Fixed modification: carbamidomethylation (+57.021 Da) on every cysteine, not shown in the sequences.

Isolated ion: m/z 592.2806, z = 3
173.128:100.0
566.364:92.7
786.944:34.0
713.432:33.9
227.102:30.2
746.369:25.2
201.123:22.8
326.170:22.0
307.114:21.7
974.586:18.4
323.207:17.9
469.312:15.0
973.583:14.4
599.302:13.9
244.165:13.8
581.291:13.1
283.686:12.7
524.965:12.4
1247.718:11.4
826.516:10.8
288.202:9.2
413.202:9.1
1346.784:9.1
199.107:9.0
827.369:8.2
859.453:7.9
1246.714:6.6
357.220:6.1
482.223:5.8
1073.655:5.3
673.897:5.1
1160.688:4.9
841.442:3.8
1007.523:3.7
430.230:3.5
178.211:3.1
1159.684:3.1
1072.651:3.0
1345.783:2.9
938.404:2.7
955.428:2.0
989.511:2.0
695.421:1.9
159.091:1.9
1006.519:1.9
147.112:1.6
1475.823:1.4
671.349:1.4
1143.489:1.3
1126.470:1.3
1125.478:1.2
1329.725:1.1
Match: VNGFTIGMQTCYDLR
Probability correct: 90%
Alternatives: n/a
Mods: only the fixed ones
Matched intensity: 4%
Bond coverage: 4 of 14
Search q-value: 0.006
Precursor neutral mass: 1773.820 Da
Assigned peaks: {"288.202": "y2", "671.349": "b7-H2O", "827.369": "y6", "938.404": "y7-NH3", "955.428": "y7", "1125.478": "y9-H2O", "1126.470": "y9-NH3", "1143.489": "y9"}

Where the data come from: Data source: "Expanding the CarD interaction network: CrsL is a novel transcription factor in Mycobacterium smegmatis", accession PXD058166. The sample was sourced from Mycolicibacterium smegmatis. Sample conditions: material: cells; genotype: ApeB-FLAG; treatment: anhydrotetracycline induction; dose: 10 ng/mL anhydrotetracycline; time: stationary phase (24 h); medium: Middlebrook 7H9 with 0.2% glycerol and 0.05% Tween 80; extract: anti-FLAG immunoprecipitation eluate. The proteins were cleaved with trypsin. Mass spectrometer Orbitrap Fusion Lumos, fragmentation HCD.